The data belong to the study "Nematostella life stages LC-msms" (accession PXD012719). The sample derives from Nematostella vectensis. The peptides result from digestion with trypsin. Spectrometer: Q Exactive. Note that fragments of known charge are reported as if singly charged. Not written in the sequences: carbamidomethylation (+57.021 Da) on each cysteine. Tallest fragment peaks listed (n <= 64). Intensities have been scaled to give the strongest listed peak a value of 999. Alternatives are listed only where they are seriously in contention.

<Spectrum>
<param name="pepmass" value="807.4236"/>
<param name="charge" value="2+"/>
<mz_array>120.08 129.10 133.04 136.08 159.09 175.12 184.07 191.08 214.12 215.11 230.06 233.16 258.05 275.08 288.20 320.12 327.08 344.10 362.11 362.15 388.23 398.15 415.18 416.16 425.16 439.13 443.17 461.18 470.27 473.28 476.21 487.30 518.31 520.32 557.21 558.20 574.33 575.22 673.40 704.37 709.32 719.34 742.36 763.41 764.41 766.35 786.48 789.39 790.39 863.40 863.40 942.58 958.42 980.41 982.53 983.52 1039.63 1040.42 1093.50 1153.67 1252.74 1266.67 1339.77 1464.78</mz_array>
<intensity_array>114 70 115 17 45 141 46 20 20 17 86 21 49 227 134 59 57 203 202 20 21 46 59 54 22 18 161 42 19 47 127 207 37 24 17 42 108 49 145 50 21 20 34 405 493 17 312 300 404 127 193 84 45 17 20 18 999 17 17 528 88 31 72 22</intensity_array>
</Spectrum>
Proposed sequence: CNSVNPGVIVTGLQR (confidence 99%)
PTMs: only the fixed ones; Calculated monoisotopic mass: 1612.8355 Da; Mass error: -1.8 ppm; Bond coverage: 10 of 14; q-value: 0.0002; Protein: Ketoreductase domain-containing protein (NEMVEDRAFT_v1g96329, A7RWS5); Species: Nematostella vectensis; Neutral mass: 1612.833 Da; Order not fixed by the main ion series: C1-N2, G7-V8, G12-Q14
Peak identities: 175.12 [y(1)], 473.28 [y(4)], 574.33 [y(5)], 673.40 [y(6)], 786.48 [y(7)], 942.58 [y(9)], 1039.63 [y(10)], 520.32 [y(10) 2+], 1153.67 [y(11)], 1252.74 [y(12)], 1339.77 [y(13)], 275.08 [b(2)], 362.11 [b(3)], 461.18 [b(4)], 575.22 [b(5)], 258.05 [b(2)-NH3], 344.10 [b(3)-H2O], 443.17 [b(4)-H2O], 557.21 [b(5)-H2O], 558.20 [b(5)-NH3], 133.04 [a(1)], 214.12 [int. VN]